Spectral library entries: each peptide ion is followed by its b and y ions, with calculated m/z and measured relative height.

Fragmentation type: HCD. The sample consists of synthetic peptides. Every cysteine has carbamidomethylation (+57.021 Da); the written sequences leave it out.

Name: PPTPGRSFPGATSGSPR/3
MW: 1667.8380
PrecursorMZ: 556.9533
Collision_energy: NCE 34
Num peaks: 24
175.1190 13 y(1)
195.1128 5 b(2)
252.1323 2 y(5)(2+)
272.1717 4 y(2)
296.1605 5 b(3)
347.1876 2 b(7)(2+)
393.2133 3 b(4)
415.2118 5 y(9)(2+)
416.2252 7 y(4)
420.7218 3 b(8)(2+)
469.2481 7 b(9)(2+)
503.2572 12 y(5)
533.2775 3 b(11)(2+)
604.3049 8 y(6)
638.8233 3 y(13)(2+)
675.3420 4 y(7)
687.3497 90 y(14)(2+)
693.3679 17 b(7)
732.3635 5 y(8)
737.8735 31 y(15)(2+)
786.3999 100 y(16)(2+)
829.4163 10 y(9)
840.4363 2 b(8)
1063.5167 4 y(11)

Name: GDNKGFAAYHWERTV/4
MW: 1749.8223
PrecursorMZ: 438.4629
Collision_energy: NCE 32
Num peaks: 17
110.0706 72 H immonium
118.0863 19 y(1)
173.0557 13 b(2)
375.2350 18 y(3)
414.2116 80 y(6)(2+)
472.2150 14 b(5)
495.7432 21 y(7)(2+)
504.2776 32 y(4)
531.2618 45 y(8)(2+)
566.7803 43 y(9)(2+)
619.2834 13 b(6)
640.3146 10 y(10)(2+)
668.8253 29 y(11)(2+)
690.3569 100 y(5)
827.4158 37 y(6)
990.4792 15 y(7)
1061.5164 7 y(8)

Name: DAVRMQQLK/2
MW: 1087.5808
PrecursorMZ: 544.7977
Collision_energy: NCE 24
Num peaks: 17
147.1128 42 y(1)
187.0713 7 b(2)
260.1969 19 y(2)
351.1736 5 b(6)(2+)
388.2554 6 y(3)
415.2029 27 b(7)(2+)
442.2408 6 b(4)
451.7657 6 y(7)(2+)
471.7449 12 b(8)(2+)
487.2842 100 y(8)(2+)
516.3140 5 y(4)
573.2814 5 b(5)
647.3545 8 y(5)
701.3399 23 b(6)
803.4556 3 y(6)
829.3985 56 b(7)
942.4825 66 b(8)

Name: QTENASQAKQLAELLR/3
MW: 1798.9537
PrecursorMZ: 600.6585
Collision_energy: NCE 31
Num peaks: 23
175.1190 24 y(1)
230.1135 10 b(2)
288.2030 6 y(2)
301.1870 2 y(5)(2+)
401.2871 22 y(3)
479.7331 6 b(9)(2+)
485.8058 20 y(8)(2+)
521.3244 17 y(9)(2+)
530.3297 40 y(4)
585.3537 10 y(10)(2+)
601.3668 100 y(5)
628.8697 81 y(11)(2+)
664.3882 50 y(12)(2+)
714.4509 65 y(6)
721.4097 65 y(13)(2+)
785.9310 66 y(14)(2+)
836.4548 27 y(15)(2+)
842.5094 74 y(7)
958.4589 2 b(9)
970.6044 18 y(8)
1041.6415 15 y(9)
1086.5175 4 b(10)
1169.7001 2 y(10)

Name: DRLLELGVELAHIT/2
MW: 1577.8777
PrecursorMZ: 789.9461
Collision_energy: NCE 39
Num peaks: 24
120.0655 2 y(1)
233.1496 5 y(2)
272.1353 7 b(2)
370.2085 18 y(3)
385.2194 3 b(3)
399.2294 14 b(7)(2+)
441.2456 4 y(4)
448.7636 9 b(8)(2+)
498.3035 5 b(4)
513.2849 8 b(9)(2+)
569.8270 2 b(10)(2+)
605.3455 1 b(11)(2+)
627.3461 17 b(5)
673.8750 5 b(12)(2+)
683.3723 1 y(6)
730.4170 1 b(13)(2+)
740.4301 9 b(6)
797.4516 37 b(7)
896.5200 25 b(8)
1025.5626 100 b(9)
1081.5887 1 y(10)
1138.6466 33 b(10)
1209.6837 93 b(11)
1346.7427 4 b(12)

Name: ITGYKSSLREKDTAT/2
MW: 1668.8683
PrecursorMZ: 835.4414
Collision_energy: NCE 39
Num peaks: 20
120.0655 8 y(1)
191.1026 7 y(2)
215.1390 39 b(2)
272.1605 11 b(3)
618.3331 7 y(11)(2+)
632.3564 6 b(11)(2+)
689.8699 8 b(12)(2+)
728.3755 5 y(13)(2+)
737.3828 4 b(7)
778.8994 8 y(14)(2+)
820.4159 8 y(7)
933.5000 9 y(8)
1020.5320 23 y(9)
1107.5641 100 y(10)
1235.6591 40 y(11)
1263.7056 5 b(11)
1378.7325 6 b(12)
1398.7223 7 y(12)
1455.7438 25 y(13)
1556.7915 8 y(14)

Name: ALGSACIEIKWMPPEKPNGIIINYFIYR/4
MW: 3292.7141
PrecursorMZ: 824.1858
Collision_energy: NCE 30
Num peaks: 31
175.1190 8 y(1)
185.1284 26 b(2)
242.1499 7 b(3)
338.1823 2 y(2)
451.2664 3 y(3)
598.3348 12 y(4)
645.3560 3 y(16)(3+)
673.3338 2 b(7)
741.9088 7 y(12)(2+)
761.3981 8 y(5)
805.9563 10 y(13)(2+)
875.4410 22 y(6)
899.4695 2 b(24)(3+)
915.4604 6 b(9)
919.0040 9 y(15)(2+)
948.4923 2 b(25)(3+)
965.5081 7 y(23)(3+)
967.5303 100 y(16)(2+)
988.5251 19 y(7)
1018.1978 5 y(25)(3+)
1033.0507 8 y(17)(2+)
1037.2050 37 y(26)(3+)
1043.5554 2 b(10)
1101.6091 16 y(8)
1126.0902 6 y(18)(2+)
1190.1377 7 y(19)(2+)
1229.6348 5 b(11)
1246.6798 6 y(20)(2+)
1271.7147 3 y(10)
1360.6752 5 b(12)
1482.8103 15 y(12)

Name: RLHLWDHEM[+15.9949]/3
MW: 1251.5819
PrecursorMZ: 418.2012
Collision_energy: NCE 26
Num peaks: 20
166.0532 37 y(1)
204.1293 21 b(3)(2+)
260.6714 8 b(4)(2+)
270.1924 9 b(2)
295.0958 5 y(2)
353.7110 4 b(5)(2+)
367.1341 3 y(5)(2+)
407.2514 100 b(3)
411.2245 13 b(6)(2+)
423.6762 15 y(6)(2+)
432.1548 9 y(3)
479.7539 41 b(7)(2+)
492.2056 1 y(7)(2+)
520.3354 16 b(4)
544.2752 35 b(8)(2+)
547.1817 19 y(4)
706.4147 6 b(5)
733.2610 38 y(5)
821.4417 31 b(6)
846.3451 7 y(6)

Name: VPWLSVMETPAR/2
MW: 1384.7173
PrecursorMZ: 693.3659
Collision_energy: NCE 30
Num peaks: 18
175.1190 6 y(1)
197.1284 18 b(2)
343.2088 7 y(3)
383.2078 20 b(3)
444.2565 14 y(4)
496.2918 11 b(4)
573.2991 13 y(5)
583.3239 5 b(5)
595.3054 3 y(10)(2+)
643.8317 59 y(11)(2+)
682.3923 1 b(6)
704.3396 32 y(6)
803.4080 21 y(7)
813.4327 1 b(7)
890.4400 100 y(8)
1003.5241 60 y(9)
1189.6034 44 y(10)
1286.6561 4 y(11)

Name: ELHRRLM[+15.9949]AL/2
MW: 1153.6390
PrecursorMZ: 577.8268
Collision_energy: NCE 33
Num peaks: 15
132.1019 19 y(1)
203.1390 29 y(2)
346.7012 34 b(5)(2+)
350.1744 13 y(3)
380.1928 23 b(3)
388.2340 7 y(6)(2+)
403.2432 16 b(6)(2+)
456.7635 15 y(7)(2+)
463.2585 16 y(4)
476.7609 28 b(7)(2+)
512.2795 31 b(8)(2+)
513.3055 100 y(8)(2+)
536.2939 19 b(4)
619.3596 16 y(5)
692.3951 8 b(5)

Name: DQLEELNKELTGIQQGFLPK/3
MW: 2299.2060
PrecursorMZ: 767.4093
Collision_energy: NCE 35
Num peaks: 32
147.1128 15 y(1)
244.0928 100 b(2)
244.1656 99 y(2)
357.1768 19 b(3)
357.2496 18 y(3)
409.2320 2 y(7)(2+)
465.7740 1 y(8)(2+)
485.7456 2 b(8)(2+)
486.2195 7 b(4)
504.3181 3 y(4)
544.8086 1 y(10)(2+)
550.2669 3 b(9)(2+)
561.3395 14 y(5)
615.2620 6 b(5)
657.3328 2 b(11)(2+)
689.3981 12 y(6)
728.3461 4 b(6)
729.9194 2 y(13)(2+)
742.3856 1 b(13)(2+)
786.9409 3 y(14)(2+)
817.4567 17 y(7)
842.3890 2 b(7)
908.0042 3 y(16)(2+)
930.5407 3 y(8)
972.5255 5 y(17)(2+)
987.5622 12 y(9)
1088.6099 10 y(10)
1099.5266 7 b(9)
1201.6940 4 y(11)
1212.6107 3 b(10)
1330.7366 2 y(12)
1370.6798 1 b(12)